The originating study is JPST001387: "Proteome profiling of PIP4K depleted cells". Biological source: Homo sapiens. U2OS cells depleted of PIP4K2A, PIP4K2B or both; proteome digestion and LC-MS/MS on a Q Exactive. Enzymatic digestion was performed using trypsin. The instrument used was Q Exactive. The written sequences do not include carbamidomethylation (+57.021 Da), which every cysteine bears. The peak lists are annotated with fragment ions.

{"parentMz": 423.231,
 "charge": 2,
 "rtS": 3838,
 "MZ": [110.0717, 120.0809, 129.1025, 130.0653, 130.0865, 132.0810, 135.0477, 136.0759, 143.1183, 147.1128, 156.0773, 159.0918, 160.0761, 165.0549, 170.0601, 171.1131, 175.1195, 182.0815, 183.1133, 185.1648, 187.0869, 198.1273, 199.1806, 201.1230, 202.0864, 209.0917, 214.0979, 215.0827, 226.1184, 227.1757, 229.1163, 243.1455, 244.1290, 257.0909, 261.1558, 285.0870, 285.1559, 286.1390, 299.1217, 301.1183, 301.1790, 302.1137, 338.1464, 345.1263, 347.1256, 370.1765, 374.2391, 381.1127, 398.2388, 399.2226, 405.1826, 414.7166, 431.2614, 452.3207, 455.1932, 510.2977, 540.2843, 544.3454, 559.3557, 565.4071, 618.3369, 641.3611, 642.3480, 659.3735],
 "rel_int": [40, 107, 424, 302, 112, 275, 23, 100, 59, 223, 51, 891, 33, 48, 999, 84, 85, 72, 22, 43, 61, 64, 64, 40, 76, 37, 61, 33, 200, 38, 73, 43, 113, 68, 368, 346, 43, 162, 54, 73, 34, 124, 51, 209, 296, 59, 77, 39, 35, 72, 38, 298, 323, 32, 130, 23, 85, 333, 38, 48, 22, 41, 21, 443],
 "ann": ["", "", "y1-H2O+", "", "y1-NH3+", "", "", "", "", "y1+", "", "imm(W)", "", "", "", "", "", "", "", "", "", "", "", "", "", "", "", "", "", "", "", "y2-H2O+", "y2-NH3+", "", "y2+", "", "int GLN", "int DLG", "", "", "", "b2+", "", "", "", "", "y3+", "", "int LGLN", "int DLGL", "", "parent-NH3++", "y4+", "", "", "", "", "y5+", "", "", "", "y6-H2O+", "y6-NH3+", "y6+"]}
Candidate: WDLGLNK (99%)
Modifications: none
Chemical formula: C39H60N10O11
Share of listed intensity explained: 47%
Bonds covered: 6 of 6
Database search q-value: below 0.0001
Measured neutral mass: 844.447 Da